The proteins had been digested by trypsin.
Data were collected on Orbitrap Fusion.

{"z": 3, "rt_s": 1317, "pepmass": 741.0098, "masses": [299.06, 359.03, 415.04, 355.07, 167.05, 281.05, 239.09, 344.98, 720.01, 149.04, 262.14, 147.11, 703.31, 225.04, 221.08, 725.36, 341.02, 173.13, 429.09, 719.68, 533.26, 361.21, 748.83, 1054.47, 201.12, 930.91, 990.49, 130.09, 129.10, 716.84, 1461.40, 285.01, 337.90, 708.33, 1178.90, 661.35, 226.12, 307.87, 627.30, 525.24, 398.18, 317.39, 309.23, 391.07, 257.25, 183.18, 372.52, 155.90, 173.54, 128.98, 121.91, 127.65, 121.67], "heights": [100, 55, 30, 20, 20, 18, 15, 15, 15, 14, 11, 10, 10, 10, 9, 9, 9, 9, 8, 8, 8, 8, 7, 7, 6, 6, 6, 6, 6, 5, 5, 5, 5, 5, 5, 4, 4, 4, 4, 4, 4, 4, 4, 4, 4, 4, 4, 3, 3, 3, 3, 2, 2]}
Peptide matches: {"ISSSNHVGNSM[+15.9949]TSQNKGDVDK": 0.90}
PTMs: oxidation on M11
Molecular formula: C87H145N29O37S
Calculated mass: 2220.0077 Da
Mass error: -0.1 ppm
Bond coverage: 9 of 20
Observed mass: 2220.008 Da
Marked peaks:
147.11: y_1
262.14: y_2
361.21: y_3
533.26: y_5
661.35: y_6
990.49: y_9
748.83: y_14^2
1054.47: y_20^2
703.31: y_20^3
201.12: b_2
725.36: b_7
930.91: b_18^2
129.10: y_1-18
130.09: y_1-17
716.84: y_14-64^2
708.33: b_7-17
173.13: a_2
719.68: p-64^3
720.01: p-64^3 13C